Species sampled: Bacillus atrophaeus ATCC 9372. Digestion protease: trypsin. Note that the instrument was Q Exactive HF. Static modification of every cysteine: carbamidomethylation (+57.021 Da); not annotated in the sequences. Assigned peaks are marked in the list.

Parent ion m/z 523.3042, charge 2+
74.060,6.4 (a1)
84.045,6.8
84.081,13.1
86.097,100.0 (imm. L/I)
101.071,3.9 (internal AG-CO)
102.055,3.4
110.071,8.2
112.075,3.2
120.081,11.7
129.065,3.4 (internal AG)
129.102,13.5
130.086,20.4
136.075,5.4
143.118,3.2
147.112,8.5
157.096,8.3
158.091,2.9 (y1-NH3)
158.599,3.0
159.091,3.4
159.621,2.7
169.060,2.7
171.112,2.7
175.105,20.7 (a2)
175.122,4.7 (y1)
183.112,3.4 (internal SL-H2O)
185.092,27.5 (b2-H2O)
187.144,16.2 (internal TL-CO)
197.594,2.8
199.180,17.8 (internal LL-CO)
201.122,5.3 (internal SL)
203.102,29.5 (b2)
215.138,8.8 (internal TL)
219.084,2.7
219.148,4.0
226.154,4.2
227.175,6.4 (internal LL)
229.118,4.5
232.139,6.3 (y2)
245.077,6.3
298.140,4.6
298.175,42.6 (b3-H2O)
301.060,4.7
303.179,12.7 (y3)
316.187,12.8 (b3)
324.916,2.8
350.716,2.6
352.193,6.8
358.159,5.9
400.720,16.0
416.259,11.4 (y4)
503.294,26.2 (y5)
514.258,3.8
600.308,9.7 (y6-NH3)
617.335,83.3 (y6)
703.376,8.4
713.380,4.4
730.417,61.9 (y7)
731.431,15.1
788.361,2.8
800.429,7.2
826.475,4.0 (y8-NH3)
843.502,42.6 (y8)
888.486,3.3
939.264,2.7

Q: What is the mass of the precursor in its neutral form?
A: 1044.594 Da, i.e. (m/z − 1.00728) × 2.

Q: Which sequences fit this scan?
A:
* TTLLNSLAGR (99%)

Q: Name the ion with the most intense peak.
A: You are looking at imm. L/I at m/z 86.097, which corresponds to the immonium ion of leucine or isoleucine.